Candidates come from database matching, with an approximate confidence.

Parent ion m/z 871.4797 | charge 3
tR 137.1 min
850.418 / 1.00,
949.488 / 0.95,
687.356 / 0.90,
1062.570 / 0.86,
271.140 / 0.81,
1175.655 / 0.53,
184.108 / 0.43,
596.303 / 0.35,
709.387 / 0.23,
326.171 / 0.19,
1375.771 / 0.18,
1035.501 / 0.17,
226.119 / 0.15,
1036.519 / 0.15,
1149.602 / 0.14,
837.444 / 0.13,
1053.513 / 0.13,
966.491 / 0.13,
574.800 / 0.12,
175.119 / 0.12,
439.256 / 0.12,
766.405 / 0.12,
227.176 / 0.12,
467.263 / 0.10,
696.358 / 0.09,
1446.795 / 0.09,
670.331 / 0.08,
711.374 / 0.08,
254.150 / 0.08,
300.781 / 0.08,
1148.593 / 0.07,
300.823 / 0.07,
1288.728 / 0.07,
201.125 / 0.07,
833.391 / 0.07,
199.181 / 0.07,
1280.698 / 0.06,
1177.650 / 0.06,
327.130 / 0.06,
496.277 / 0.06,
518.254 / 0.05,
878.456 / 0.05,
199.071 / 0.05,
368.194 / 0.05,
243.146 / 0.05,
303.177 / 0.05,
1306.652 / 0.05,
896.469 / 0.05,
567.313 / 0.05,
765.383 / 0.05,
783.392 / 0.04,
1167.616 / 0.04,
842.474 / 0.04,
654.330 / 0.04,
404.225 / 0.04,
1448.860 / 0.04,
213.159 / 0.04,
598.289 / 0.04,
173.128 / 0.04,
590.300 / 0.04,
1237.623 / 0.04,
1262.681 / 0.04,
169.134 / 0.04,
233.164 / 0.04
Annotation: 850.42 (y6), 949.49 (y7), 687.36 (y5), 1062.57 (y8), 271.14 (b2), 1175.66 (y9), 596.30 (b5), 709.39 (b6), 326.17 (int. PVE), 1375.77 (y11), 1035.50 (b10-H2O), 837.44 (b8), 1053.51 (b10), 966.49 (b9), 175.12 (y1), 439.26 (int. PVEI), 766.41 (b7), 227.18 (int. LL), 467.26 (b4), 1446.80 (y12), 670.33 (y5-NH3), 1148.59 (b11-H2O), 1288.73 (y10), 201.13 (int. SL), 833.39 (y6-NH3), 199.18 (int. LL-CO), 496.28 (int. PVEIG), 368.19 (b3), 243.15 (a2), 303.18 (y2), 1306.65 (b13-H2O), 567.31 (int. PVEIGA), 404.23 (y3), 213.16 (int. IV), 173.13 (int. SL-CO), 590.30 (y4)
Sequences that fit:
1) (+57.02)-VNPVEIGAESLASLLIVYPWTQR	leaning, 75%
Neutral mass: 2611.417 Da

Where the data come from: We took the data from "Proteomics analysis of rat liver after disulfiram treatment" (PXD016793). This sample is of Rattus norvegicus origin. Liver homogenized in sodium deoxycholate buffer, reduced/alkylated (TCEP, chloroacetamide), trypsin digested, SDB-RPS StageTip cleanup; nanoLC C18 120 min gradient, Q Exactive HF-X DDA top20 HCD positive mode; MaxQuant LFQ. Recorded for this sample: strain: Sprague-Dawley; material: liver; treatment: disulfiram; dose: 100 mg/kg body weight; medium: standard diet; time: 12 weeks. The protein sample was treated with trypsin for digestion. MS/MS fragmentation: HCD.